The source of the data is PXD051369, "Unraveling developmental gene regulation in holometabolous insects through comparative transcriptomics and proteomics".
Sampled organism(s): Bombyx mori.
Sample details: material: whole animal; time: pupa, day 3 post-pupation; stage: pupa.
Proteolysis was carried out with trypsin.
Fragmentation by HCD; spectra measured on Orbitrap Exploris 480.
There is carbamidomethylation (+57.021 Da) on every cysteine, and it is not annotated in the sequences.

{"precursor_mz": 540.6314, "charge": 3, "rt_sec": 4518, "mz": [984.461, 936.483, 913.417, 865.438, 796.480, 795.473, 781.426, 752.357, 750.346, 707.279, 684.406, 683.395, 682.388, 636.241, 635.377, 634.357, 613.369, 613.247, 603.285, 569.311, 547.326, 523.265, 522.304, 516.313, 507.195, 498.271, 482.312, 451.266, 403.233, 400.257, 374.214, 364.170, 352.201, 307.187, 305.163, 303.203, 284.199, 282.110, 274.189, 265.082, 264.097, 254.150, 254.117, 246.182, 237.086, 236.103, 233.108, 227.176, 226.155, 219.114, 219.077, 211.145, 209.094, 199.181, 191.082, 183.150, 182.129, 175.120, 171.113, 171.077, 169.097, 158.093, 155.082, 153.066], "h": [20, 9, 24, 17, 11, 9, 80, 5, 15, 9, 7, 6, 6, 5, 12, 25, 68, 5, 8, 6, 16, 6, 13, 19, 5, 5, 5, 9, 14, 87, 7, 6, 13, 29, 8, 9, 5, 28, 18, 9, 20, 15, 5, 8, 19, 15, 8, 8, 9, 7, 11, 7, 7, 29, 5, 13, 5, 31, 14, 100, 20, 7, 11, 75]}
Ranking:
- LTHVALDDAAPLEVR - 0.99
Bonds covered: 11 of 14 | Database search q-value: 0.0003 | From protein: Vitellogenin domain-containing protein (A0A8R2R577) | Protein positions: 502-516 | Organism: Bombyx mori | Measured neutral mass: 1618.872 Da
What each peak is:
y1 +R	175.12
y2 +V	274.19
y3 +E	403.23
y4 +L	516.31
y5 +P	613.37
y5(2+)	307.19
y6 +A	684.41
b3 +LTH	352.20
b4 +V	451.27
b5 +A	522.30
b6 +L	635.38
b8 +DD	865.44
b9 +A	936.48
y1-NH3	158.09
int. VAL	284.20